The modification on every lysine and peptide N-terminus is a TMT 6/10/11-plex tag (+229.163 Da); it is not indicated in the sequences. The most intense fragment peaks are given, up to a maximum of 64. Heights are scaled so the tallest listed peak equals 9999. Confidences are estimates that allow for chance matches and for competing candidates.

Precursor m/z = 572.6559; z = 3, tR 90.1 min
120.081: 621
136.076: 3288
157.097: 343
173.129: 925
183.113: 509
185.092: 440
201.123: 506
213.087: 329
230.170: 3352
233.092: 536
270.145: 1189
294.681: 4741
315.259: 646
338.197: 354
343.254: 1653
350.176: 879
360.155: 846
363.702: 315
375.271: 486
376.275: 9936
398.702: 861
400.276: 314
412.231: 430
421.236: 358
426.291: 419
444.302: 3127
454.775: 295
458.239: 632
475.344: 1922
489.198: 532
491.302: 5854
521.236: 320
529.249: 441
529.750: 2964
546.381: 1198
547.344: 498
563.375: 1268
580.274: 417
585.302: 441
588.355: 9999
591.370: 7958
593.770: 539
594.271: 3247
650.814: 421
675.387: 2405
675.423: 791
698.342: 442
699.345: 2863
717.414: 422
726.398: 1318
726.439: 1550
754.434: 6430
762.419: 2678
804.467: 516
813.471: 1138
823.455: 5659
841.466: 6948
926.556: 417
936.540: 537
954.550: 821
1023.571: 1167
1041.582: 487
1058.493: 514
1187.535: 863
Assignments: y1+ +K at 376.275 | y2+ +D at 491.302 | y3+ +P at 588.355 | y3++ at 294.681 | y4+ +S at 675.387 | y4++ at 338.197 | y5+ +S at 762.419 | b1+ +L at 343.254 | b2+ +T at 444.302 | b3+ +F at 591.370 | b4+ +Y at 754.434 | b5+ +S at 841.466 | b6+ +L at 954.550 | b7+ +S at 1041.582 | b2-H2O+ at 426.291 | b5-H2O+ at 823.455 | b6-H2O+ at 936.540 | b7-H2O+ at 1023.571 | a1+ at 315.259 | a3+ at 563.375 | a4+ at 726.439 | a5+ at 813.471 | a6+ at 926.556 | internal SP-CO at 157.097 | internal SL-CO at 173.129 | internal SL-H2O at 183.113 | internal SP at 185.092 | internal SL at 201.123 | internal PD at 213.087 | immonium F at 120.081 | immonium Y at 136.076 | tag ion at 230.170
Peptide candidates:
* LTFYSLSSPDK: highly likely, 90%
Elemental formula: C74[13C]8H128N14[15N]2O23; Calculated monoisotopic mass: 1714.9547 Da; Intensity explained: 76%; Backbone bonds with an ion: 10 of 10; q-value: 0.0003; Taxon: Drosophila melanogaster; Observed mass: 1714.946 Da; Residues whose order the peaks leave open: none

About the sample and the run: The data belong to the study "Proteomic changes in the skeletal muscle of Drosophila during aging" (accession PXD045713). The sample analysed here came from Drosophila melanogaster. Conditions of this sample: run type: fraction series; strain: w1118; material: thorax (skeletal muscle), male; mixed conditions: age 1 week and 8 weeks; fraction: 12. The sample was digested using trypsin. Precursors were fragmented using HCD; instrument: Orbitrap Fusion.